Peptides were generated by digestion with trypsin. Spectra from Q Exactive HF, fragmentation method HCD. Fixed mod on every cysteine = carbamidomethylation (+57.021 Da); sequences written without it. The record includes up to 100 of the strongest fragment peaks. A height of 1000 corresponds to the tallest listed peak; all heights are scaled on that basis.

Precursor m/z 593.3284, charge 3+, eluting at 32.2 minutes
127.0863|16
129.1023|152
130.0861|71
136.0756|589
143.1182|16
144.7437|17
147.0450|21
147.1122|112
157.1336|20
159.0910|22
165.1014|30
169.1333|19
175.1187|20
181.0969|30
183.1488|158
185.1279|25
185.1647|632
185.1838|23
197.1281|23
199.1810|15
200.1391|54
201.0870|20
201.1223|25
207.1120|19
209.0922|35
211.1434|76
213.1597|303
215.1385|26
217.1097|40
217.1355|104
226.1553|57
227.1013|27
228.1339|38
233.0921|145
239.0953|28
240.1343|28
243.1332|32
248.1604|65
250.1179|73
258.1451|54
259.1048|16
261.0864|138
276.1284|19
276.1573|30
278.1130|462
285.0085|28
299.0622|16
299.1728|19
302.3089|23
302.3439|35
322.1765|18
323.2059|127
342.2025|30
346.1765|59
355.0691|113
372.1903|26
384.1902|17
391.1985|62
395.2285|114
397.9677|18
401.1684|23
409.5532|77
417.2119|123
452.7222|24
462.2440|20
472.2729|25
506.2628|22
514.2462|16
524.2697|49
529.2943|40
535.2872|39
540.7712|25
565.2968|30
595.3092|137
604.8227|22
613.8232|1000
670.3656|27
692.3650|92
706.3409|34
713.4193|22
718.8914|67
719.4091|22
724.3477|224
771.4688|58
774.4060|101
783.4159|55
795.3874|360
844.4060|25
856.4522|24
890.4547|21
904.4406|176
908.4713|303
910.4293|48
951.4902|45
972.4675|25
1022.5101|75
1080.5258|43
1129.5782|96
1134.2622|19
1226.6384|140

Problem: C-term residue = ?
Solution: Residue: lysine (K).

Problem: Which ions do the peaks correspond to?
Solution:
y_1 147.1122
y_2 276.1573
y_4 472.2729
y_5 529.2943
y_6 692.3650
y_8 904.4406
y_8^2 452.7222
y_10 1129.5782
y_10^2 565.2968
y_11 1226.6384
y_11^2 613.8232
y_12^2 670.3656
y_13^2 718.8914
y_14^2 783.4159
b_2 213.1597
b_3 342.2025
y_1-H2O 129.1023
y_1-NH3 130.0861
y_2-H2O 258.1451
y_11-H2O^2 604.8227
y_14-H2O^2 774.4060
a_2 185.1647
internal PV-CO 169.1333
internal PL-CO 183.1488
internal PV 197.1281
internal EP-H2O 209.0922
internal PL 211.1434
internal IE-CO 215.1385
internal PK 226.1553
internal EP 227.1013
internal IE 243.1332
internal PPK 323.2059
internal YGPV 417.2119
internal PPKPD 535.2872
immonium Y 136.0756

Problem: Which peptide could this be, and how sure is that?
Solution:
1) VIEPLPPKPDYGPVEK	high

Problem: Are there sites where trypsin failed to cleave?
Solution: There are none.